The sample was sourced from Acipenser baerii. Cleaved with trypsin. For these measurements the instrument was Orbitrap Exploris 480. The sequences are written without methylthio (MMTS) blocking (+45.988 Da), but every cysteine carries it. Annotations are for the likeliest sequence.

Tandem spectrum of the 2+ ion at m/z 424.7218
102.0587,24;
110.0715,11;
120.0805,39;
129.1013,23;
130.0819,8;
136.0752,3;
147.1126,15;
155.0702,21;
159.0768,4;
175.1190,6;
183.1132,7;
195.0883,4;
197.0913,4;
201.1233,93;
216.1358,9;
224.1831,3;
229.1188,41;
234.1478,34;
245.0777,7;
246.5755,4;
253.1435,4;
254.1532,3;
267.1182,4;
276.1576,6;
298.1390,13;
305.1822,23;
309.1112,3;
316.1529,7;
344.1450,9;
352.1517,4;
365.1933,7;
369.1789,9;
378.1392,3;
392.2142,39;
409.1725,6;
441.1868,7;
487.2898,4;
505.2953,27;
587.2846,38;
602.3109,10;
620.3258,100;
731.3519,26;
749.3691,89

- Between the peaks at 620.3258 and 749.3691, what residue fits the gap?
  Observed 129.0433, residue mass 129.0426, matched to glutamate (E).

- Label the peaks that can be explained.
  129.1013: y1-H2O; 147.1126: y1; 159.0768: int. SA; 201.1233: a2; 216.1358: y2-H2O; 229.1188: b2; 234.1478: y2; 245.0777: int. ED; 305.1822: y3; 316.1529: a3; 344.1450: b3; 392.2142: y4; 487.2898: y5-H2O; 505.2953: y5; 602.3109: y6-H2O; 620.3258: y6; 731.3519: y7-H2O; 749.3691: y7

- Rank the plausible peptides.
  VEDLSASK 99%

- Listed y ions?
  y1, y2, y3, y4, y5, y6 and y7.

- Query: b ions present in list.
  b2 and b3.

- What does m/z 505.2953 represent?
  m/z 505.2953 is identified as y5, representing the last 5 residues (LSASK), charge 1+.